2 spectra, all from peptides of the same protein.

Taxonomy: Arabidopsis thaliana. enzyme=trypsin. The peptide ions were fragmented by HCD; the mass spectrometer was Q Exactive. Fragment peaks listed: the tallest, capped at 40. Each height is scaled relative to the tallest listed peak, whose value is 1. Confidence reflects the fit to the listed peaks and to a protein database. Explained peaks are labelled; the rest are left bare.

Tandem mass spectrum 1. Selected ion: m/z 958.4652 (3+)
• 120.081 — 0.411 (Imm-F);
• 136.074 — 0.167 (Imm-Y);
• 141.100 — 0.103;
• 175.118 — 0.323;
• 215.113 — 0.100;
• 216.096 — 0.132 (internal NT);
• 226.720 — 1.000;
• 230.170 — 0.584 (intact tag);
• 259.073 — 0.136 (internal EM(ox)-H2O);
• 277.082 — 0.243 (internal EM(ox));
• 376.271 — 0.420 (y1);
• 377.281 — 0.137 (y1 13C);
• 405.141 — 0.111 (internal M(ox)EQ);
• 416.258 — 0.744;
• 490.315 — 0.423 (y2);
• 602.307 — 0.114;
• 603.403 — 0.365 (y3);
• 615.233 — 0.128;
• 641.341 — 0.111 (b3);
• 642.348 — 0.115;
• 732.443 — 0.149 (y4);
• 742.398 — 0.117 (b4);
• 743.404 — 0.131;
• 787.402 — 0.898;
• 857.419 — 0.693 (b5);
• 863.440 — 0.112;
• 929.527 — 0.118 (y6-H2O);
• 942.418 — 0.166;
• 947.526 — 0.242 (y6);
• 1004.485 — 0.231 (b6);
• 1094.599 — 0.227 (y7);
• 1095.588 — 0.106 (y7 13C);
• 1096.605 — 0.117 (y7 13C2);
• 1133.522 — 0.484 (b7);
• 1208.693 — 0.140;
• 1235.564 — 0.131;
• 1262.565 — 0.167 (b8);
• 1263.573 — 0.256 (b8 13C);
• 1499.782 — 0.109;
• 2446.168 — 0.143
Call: (tmt)-FYTTDFEEM(ox)EQLFNTEINK(tmt) (prob. 0.99)

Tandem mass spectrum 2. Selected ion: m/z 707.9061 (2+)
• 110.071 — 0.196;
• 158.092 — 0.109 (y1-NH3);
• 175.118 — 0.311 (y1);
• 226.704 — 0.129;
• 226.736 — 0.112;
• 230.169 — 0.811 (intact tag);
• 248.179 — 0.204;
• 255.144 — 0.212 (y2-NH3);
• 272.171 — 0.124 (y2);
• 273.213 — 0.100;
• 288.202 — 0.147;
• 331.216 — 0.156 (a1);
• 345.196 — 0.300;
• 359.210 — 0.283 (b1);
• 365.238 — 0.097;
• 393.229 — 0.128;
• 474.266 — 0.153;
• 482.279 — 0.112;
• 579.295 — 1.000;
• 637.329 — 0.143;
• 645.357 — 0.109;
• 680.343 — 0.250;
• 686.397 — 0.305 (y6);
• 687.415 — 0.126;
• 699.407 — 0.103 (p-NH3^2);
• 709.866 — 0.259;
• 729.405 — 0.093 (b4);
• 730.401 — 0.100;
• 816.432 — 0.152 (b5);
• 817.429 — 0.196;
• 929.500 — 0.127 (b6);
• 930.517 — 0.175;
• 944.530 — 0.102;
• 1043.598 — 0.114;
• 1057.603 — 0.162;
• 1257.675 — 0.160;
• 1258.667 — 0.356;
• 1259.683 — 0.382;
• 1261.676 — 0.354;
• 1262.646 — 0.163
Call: (tmt)-EIQESLLTPR (prob. 0.99)

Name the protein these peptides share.
Magnesium-protoporphyrin IX monomethyl ester [oxidative] cyclase, chloroplastic (CRD1, Q9M591).

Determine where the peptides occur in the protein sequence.
EIQESLLTPR (60-69), FYTTDFEEMEQLFNTEINK (70-88).

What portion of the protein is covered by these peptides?
29/409 residues (7%).